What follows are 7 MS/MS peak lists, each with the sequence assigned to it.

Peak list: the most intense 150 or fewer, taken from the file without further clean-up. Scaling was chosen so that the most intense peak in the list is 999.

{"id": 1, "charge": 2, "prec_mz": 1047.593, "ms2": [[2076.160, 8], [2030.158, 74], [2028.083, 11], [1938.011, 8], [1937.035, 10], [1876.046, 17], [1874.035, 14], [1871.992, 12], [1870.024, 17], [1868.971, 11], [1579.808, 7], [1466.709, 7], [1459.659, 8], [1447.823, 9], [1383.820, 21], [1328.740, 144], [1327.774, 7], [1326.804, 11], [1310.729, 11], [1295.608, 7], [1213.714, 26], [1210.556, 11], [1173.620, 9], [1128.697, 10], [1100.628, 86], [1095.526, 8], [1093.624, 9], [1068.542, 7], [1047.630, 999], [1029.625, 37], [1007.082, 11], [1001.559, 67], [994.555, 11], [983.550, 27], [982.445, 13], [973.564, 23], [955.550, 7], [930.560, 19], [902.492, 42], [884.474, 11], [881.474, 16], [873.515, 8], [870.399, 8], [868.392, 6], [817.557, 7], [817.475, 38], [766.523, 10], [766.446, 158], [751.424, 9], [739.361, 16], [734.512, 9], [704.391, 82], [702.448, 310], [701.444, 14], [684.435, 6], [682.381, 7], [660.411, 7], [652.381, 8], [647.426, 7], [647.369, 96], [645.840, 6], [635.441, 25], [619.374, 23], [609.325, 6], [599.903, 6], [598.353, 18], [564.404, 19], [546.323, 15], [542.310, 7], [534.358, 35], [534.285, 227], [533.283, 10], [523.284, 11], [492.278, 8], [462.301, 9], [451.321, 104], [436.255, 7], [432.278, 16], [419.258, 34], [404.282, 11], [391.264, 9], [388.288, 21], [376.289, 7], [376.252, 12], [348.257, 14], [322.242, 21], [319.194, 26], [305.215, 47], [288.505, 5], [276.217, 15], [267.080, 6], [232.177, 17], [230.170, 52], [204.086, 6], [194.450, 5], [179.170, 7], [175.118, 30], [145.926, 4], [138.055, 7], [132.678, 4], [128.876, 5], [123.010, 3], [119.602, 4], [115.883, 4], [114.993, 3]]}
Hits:
  (tmtpro)-NDIGPTVVLDPAM(ox)K(tmtpro), probability 99%
Bond coverage: 11 of 13
Fragment annotation: y(4)-64 (702.448) | b(2) (534.285) | y(4) (766.446) | b(10) (1328.740) | y(1) (451.321) | b(3) (647.369) | b(8) (1100.628) | b(4) (704.391) | b(7) (1001.559) | whole tag (305.215) | b(6) (902.492) | y(5)-64 (817.475) | y(7)-64 (1029.625) | y(2)-64 (534.358) | b(1) (419.258) | b(7)-18 (983.550) | b(9) (1213.714) | a(7) (973.564) | a(3) (619.374) | y(11)-64 (1383.820) | y(6)-64 (930.560) | y(2) (598.353) | y(5) (881.474) | y(6) (994.555) | b(6)-18 (884.474) | y(10)-64 (1326.804) | b(10)-18 (1310.729) | y(8)-64 (1128.697) | y(7) (1093.624) | y(11) (1447.823) | a(1) (391.264)

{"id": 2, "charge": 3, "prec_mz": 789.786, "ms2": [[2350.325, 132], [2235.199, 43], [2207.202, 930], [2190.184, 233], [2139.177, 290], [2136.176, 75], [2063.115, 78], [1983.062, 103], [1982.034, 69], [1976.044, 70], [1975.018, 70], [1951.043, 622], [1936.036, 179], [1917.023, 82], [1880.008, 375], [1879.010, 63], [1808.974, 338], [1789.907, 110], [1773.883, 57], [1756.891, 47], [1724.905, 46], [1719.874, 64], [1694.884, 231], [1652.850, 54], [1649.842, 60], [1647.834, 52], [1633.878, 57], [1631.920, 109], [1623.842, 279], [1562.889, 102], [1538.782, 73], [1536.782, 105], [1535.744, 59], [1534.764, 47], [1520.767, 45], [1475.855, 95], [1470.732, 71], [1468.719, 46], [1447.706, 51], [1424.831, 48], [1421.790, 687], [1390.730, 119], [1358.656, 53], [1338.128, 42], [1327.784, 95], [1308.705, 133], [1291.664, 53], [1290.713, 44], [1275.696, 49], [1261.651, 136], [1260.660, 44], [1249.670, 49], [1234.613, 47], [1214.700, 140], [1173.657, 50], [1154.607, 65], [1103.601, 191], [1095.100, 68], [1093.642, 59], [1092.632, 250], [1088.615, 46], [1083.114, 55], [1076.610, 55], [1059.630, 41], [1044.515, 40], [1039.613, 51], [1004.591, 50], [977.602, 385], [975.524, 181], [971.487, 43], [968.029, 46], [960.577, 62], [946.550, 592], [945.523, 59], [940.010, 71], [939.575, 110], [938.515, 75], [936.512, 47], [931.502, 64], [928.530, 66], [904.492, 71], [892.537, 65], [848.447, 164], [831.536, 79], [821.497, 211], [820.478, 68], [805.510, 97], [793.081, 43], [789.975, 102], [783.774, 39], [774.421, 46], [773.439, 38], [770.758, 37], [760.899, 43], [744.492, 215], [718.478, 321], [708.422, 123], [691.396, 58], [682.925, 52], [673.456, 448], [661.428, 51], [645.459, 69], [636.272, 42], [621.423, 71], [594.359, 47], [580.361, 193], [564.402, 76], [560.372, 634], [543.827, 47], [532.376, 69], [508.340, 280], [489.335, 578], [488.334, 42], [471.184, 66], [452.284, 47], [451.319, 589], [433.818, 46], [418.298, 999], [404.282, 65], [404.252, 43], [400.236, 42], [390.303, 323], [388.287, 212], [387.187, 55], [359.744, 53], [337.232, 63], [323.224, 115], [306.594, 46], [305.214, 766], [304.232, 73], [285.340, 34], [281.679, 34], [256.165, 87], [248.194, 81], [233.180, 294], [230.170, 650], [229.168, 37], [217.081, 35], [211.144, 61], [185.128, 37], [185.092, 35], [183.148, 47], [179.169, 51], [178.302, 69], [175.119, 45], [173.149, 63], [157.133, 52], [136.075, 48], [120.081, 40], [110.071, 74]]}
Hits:
  (tmtpro)-LAALASDISEDRLQEK(tmtpro), probability 99%
Bond coverage: 13 of 15
Fragment annotation: b(1) (418.298) | whole tag (305.214) | y(9) (1421.790) | b(3) (560.372) | b(7) (946.550) | y(1) (451.319) | b(2) (489.335) | b(4) (673.456) | y(5) (977.602) | a(1) (390.303) | y(11) (1623.842) | y(6) (1092.632) | y(12) (1694.884) | b(5) (744.492) | y(4) (821.497) | y(2) (580.361) | y(15)^2 (975.524) | y(8) (1308.705) | y(3) (708.422) | b(11) (1390.730) | AAL internal (256.165) | b(15) (1917.023) | y(13)^2 (904.492) | y(14)^2 (940.010) | a(3) (532.376) | a(4) (645.459) | y(14)-17^2 (931.502) | y(14) (1879.010) | y(5)-17 (960.577) | y(6)+i (1093.642) | y(3)-17 (691.396) | LASD internal (387.187) | AL-28 internal (157.133) | b(8) (1059.630) | parent-18^3 (783.774) | AL internal (185.128) | SE internal (217.081) | y(2)-18^2 (281.679)

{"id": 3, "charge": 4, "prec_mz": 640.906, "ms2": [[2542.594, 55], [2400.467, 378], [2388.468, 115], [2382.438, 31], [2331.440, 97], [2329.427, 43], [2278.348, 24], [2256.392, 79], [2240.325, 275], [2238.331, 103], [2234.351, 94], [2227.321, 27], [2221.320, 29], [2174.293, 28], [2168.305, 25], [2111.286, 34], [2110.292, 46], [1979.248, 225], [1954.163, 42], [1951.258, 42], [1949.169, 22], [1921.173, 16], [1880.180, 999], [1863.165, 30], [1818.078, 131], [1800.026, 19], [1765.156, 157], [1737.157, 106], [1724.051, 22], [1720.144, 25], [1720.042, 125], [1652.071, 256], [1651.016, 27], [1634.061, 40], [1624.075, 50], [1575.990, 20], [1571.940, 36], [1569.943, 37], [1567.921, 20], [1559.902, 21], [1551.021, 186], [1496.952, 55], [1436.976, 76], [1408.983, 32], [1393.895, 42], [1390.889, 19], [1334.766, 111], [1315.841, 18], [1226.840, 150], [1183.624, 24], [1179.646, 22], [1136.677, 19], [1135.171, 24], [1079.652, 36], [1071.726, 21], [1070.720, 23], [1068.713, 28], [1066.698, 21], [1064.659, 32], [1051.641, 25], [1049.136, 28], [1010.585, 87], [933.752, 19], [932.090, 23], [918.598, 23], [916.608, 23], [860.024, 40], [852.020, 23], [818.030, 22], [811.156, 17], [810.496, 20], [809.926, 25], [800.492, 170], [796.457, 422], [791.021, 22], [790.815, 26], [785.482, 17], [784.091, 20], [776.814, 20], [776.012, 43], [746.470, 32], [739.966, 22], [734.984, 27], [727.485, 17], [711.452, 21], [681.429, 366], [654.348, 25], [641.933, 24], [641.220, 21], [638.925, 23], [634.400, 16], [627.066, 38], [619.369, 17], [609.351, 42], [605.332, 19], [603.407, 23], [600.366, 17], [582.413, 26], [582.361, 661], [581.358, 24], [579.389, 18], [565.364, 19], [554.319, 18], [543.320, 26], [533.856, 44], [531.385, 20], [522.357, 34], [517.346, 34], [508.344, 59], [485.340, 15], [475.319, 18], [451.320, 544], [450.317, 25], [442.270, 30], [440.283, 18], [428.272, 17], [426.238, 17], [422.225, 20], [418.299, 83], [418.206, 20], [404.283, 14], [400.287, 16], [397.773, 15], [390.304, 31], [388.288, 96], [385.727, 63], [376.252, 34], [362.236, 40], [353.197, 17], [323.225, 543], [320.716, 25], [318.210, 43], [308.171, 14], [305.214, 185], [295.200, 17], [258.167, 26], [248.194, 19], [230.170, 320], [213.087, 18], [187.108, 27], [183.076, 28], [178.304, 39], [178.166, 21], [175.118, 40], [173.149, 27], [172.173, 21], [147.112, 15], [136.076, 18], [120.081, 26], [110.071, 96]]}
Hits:
  (tmtpro)-GK(tmtpro)K(tmtpro)PLNTLDVMK(tmtpro), probability 99%
Bond coverage: 10 of 11
Fragment annotation: b(9) (1880.180) | y(2) (582.361) | y(1) (451.320) | y(4) (796.457) | y(3) (681.429) | b(7) (1652.071) | b(10) (1979.248) | b(6) (1551.021) | whole tag (305.214) | b(8) (1765.156) | b(3) (1226.840) | y(9) (1334.766) | a(8) (1737.157) | y(6) (1010.585) | b(5) (1436.976) | a(7) (1624.075) | b(11) (2110.292) | b(6)^2 (776.012) | a(10) (1951.258) | b(1) (362.236) | b(7)-18 (1634.061) | b(11)+i (2111.286) | a(5) (1408.983) | b(9)-17 (1863.165) | PLNTLD internal (654.348) | b(7)-17^2 (818.030) | PLNT internal (426.238) | b(2)^2 (397.773)

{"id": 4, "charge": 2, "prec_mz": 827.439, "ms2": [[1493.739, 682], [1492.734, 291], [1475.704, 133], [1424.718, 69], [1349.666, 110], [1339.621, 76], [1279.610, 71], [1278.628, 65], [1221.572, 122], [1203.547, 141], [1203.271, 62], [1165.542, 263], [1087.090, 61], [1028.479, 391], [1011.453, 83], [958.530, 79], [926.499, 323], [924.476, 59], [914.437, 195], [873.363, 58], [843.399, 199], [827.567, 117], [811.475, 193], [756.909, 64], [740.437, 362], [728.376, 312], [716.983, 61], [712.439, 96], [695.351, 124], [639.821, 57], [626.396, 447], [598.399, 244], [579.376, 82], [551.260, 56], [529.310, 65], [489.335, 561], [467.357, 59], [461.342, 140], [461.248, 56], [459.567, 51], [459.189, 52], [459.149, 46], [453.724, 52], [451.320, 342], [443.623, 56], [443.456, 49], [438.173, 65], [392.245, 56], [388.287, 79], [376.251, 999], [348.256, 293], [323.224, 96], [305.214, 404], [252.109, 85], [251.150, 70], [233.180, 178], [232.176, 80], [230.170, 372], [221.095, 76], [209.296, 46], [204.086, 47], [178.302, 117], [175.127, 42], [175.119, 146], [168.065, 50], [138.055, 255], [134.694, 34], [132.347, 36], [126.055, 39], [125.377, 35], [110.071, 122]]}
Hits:
  [+304.2071]-ALHNADC[+45.9877]QK[+304.2071], probability 90%
Fragment annotation: b(1) (376.251) | b(2) (489.335) | b(3) (626.396) | whole tag (305.214) | y(6) (1028.479) | b(4) (740.437) | y(1) (451.320) | b(6) (926.499) | y(3) (728.376) | a(1) (348.256) | y(7) (1165.542) | a(3) (598.399) | y(4) (843.399) | y(5) (914.437) | b(5) (811.475) | b(8) (1203.547) | a(2) (461.342) | Imm-H (110.071) | a(4) (712.439) | HN internal (252.109) | y(6)-17 (1011.453) | y(2) (579.376) | LH internal (251.150) | HNAD internal (438.173) | y(8) (1278.628) | y(8)^2 (639.821)

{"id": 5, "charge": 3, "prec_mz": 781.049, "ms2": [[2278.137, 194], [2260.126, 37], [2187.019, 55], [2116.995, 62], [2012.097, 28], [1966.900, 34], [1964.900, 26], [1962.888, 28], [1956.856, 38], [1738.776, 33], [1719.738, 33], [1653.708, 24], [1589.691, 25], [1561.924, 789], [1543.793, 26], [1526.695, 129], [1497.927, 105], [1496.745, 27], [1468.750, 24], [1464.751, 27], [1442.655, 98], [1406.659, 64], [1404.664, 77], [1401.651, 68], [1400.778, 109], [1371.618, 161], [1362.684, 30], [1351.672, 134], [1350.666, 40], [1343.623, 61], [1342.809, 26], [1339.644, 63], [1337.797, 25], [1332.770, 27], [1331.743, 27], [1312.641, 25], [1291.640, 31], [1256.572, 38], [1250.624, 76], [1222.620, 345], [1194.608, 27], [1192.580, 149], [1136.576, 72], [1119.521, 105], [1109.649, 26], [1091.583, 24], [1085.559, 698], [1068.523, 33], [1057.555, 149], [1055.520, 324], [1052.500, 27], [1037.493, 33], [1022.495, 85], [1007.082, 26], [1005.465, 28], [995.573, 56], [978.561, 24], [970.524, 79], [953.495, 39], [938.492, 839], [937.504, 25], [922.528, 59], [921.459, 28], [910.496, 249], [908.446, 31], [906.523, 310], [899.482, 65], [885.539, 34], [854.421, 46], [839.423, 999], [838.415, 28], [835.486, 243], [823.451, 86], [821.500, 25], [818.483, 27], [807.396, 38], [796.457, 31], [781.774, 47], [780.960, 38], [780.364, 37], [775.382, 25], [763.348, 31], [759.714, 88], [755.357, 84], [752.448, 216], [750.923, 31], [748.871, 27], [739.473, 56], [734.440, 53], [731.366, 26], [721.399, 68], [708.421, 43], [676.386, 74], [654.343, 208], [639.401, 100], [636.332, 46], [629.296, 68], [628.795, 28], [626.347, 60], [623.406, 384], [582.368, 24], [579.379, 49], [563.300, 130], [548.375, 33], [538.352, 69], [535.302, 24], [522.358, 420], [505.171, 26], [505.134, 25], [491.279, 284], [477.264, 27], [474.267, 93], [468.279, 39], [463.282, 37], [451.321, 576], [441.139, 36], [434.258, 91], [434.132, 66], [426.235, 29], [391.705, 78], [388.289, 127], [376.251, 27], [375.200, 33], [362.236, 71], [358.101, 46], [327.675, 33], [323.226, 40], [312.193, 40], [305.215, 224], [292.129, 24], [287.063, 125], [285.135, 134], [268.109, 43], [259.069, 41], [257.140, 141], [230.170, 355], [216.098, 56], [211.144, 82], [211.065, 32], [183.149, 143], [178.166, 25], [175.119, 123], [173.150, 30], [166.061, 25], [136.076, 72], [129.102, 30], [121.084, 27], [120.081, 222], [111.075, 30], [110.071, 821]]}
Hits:
  [+304.2071]-GEYQGVFHC[+45.9877]AM[+15.9949]ETAK[+304.2071], probability 90%
Fragment annotation: b(5) (839.423) | b(6) (938.492) | Imm-H (110.071) | b(7) (1085.559) | y(1) (451.321) | y(2) (522.358) | y(3) (623.406) | b(8) (1222.620) | y(7)-64 (1055.520) | y(6)-64 (906.523) | b(2) (491.279) | a(6) (910.496) | y(5)-64 (835.486) | whole tag (305.215) | Imm-F (120.081) | y(4) (752.448) | b(3) (654.343) | b(9) (1371.618) | y(8)-64 (1192.580) | FH-28 internal (257.140) | FH internal (285.135) | HC[+45.9877] internal (287.063) | y(7) (1119.521) | b(10) (1442.655) | parent-64^3 (759.714) | y(6) (970.524) | Imm-Y (136.076) | b(1) (362.236) | FHC[+45.9877] internal (434.132) | y(5) (899.482) | y(9)-64 (1339.644) | a(9) (1343.623) | a(3) (626.347) | y(4)-18 (734.440) | b(3)-18 (636.332) | HC[+45.9877]A internal (358.101) | HC[+45.9877]-28 internal (259.069) | y(6)-17 (953.495) | y(8) (1256.572) | a(2) (463.282) | Imm-H+i (111.075) | b(6)-17 (921.459) | y(8)^2 (628.795) | y(14)-17 (1962.888) | Imm-F+i (121.084) | FHC[+45.9877]A internal (505.171) | b(11) (1589.691) | HC[+45.9877]AM[+15.9949] internal (505.134) | YQ internal (292.129)

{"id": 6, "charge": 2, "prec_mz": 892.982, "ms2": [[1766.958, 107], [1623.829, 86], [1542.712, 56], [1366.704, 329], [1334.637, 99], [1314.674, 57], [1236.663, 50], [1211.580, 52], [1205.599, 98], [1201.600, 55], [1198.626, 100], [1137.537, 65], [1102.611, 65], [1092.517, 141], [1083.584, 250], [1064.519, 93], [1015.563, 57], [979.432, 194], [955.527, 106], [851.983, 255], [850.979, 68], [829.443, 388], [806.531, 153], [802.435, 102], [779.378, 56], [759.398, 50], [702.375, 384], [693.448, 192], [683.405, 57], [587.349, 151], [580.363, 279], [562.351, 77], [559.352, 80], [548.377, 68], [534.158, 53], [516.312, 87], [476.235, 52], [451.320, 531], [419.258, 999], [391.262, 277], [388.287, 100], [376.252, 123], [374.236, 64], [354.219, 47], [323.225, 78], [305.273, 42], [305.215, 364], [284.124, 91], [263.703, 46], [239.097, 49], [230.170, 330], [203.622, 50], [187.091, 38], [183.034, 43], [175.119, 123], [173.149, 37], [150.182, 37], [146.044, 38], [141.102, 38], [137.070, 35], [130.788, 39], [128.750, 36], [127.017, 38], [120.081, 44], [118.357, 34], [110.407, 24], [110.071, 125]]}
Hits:
  [+304.2071]-NPADGAC[+45.9877]LLEK[+304.2071], probability 90%
Fragment annotation: b(1) (419.258) | y(1) (451.320) | b(4) (702.375) | whole tag (305.215) | y(10) (1366.704) | y(2) (580.363) | a(1) (391.262) | y(7) (1083.584) | b(7) (979.432) | y(3) (693.448) | y(4) (806.531) | b(3) (587.349) | b(8) (1092.517) | y(5) (955.527) | y(8) (1198.626) | b(10) (1334.637) | b(9) (1205.599) | a(8) (1064.519) | PAD internal (284.124) | b(2) (516.312) | a(3) (559.352) | y(2)-18 (562.351) | b(5) (759.398)

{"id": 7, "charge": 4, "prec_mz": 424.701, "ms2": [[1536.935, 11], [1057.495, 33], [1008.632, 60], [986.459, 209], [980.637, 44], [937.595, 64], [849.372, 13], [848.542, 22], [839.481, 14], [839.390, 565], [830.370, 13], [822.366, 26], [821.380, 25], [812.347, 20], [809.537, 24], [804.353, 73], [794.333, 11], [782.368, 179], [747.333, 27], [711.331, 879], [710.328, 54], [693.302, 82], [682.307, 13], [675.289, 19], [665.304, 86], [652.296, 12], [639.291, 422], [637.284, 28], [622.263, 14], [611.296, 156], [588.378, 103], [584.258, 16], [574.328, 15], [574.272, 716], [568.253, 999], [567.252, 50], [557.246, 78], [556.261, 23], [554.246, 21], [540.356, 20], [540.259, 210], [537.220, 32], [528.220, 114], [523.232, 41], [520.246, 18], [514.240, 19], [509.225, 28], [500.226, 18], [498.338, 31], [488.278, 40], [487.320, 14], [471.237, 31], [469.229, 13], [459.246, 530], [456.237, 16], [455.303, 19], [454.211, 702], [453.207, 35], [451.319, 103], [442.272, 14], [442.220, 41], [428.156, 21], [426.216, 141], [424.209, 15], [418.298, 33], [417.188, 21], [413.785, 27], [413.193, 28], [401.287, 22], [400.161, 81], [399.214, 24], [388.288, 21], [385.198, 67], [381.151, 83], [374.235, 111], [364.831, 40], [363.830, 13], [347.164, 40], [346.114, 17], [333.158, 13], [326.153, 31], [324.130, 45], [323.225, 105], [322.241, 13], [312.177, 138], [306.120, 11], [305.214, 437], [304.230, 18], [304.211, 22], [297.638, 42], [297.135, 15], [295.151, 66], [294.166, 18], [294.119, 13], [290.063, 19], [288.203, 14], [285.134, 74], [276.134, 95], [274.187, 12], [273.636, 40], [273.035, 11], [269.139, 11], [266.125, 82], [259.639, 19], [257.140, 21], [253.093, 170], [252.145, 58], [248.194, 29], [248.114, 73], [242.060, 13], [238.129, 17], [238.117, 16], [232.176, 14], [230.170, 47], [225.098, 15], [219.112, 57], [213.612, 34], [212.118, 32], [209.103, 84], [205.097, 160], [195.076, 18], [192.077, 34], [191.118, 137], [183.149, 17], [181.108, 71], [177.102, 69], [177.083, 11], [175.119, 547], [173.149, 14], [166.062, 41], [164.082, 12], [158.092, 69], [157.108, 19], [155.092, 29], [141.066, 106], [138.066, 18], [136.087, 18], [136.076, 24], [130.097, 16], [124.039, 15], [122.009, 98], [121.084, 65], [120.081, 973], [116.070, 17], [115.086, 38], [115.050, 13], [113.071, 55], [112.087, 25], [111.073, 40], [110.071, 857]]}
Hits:
  [+304.2071]-C[+45.9877]NAAFGAHDFHR, probability 90%
Fragment annotation: b(2) (568.253) | Imm-F (120.081) | y(5) (711.331) | Imm-H (110.071) | y(4) (574.272) | b(1) (454.211) | y(7) (839.390) | y(1) (175.119) | y(3) (459.246) | whole tag (305.214) | b(3) (639.291) | a(2) (540.259) | y(8) (986.459) | y(6) (782.368) | HD internal (253.093) | FG internal (205.097) | a(3) (611.296) | y(2) (312.177) | AF-28 internal (191.118) | AFG internal (276.134) | AH internal (209.103) | GAHD internal (381.151) | GAH internal (266.125) | b(4)-17 (693.302) | HDF internal (400.161) | y(4)-17 (557.246) | FH internal (285.134) | AH-28 internal (181.108) | FG-28 internal (177.102) | y(1)-17 (158.092) | y(2)-17 (295.151) | Imm-F+i (121.084) | AF internal (219.112) | b(4) (710.328) | AHD internal (324.130) | y(3)-17 (442.220) | Imm-H+i (111.073) | y(5)-18^2 (347.164) | y(9) (1057.495) | HDFH internal (537.220) | FGAH internal (413.193) | y(7)-17 (822.366) | Imm-R-17 (112.087) | y(7)-18 (821.380) | y(4)-18 (556.261) | FH-28 internal (257.140) | y(1)-18 (157.108) | y(9)-18^2 (520.246) | y(2)-18 (294.166) | HD-28 internal (225.098) | b(3)-17 (622.263)

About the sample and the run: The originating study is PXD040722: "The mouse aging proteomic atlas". Sampled organism(s): Mus musculus. Proteomic atlas of aging across eight mouse tissues (aorta, brain, heart, kidney, liver, lung, gastrocnemius muscle, abdominal skin) from male mice aged 6, 15, 24 and 30 months, with 4 biological replicates per age. Whole-tissue lysates and, for five tissues, a low-soluble protein-enriched fraction were analysed with TMT16plex labelling, so each multiplexed run combines all ages. The protease here was trypsin. The instrument was Orbitrap Fusion Lumos.